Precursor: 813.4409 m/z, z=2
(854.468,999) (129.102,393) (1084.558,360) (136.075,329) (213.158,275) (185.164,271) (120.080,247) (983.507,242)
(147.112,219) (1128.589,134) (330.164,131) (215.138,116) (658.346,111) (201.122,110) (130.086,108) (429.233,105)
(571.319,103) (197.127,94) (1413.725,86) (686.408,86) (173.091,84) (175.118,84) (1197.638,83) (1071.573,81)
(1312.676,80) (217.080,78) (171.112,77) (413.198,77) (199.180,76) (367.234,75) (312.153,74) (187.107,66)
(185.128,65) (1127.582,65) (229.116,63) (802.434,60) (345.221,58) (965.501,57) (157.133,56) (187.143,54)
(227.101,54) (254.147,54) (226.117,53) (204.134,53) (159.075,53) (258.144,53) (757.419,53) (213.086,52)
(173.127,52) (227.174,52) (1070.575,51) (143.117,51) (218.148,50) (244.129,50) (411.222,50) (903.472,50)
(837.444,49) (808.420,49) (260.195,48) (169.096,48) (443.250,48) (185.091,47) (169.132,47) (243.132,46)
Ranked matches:
* VLTDLTEPVSPELGR	0.99
Cleavages seen: 11 of 14; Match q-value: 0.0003; Measured neutral mass: 1624.867 Da; Stretches of unproven order: V1-L2, P11-E12, L13-G14
Fragment annotation:
mz,ion
143.12,int LG-CO
169.10,int VS-H2O
169.13,int PV-CO
171.11,int LG
175.12,y1
185.09,int SP
185.16,a2
187.11,int VS
187.14,int LT-CO
197.13,int PV
201.12,int DL-CO
213.16,b2
215.14,int LT
217.08,int TD
227.10,int EP
229.12,int DL
243.13,int EL
312.15,int LTD-H2O
330.16,int LTD
345.22,y3
411.22,b4-H2O
413.20,int EPVS
429.23,b4
443.25,int LTDL
571.32,y5
658.35,y6
757.42,y7
837.44,y8-NH3
854.47,y8
965.50,y9-H2O
983.51,y9
1084.56,y10
1197.64,y11
1312.68,y12
1413.73,y13

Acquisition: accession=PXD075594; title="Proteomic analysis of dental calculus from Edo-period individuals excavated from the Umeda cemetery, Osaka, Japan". Conditions of this sample: organism: Homo sapiens; material: dental calculus (archaeological). The enzyme used for digestion was trypsin. Instrument: Q Exactive Plus (fragmentation by HCD).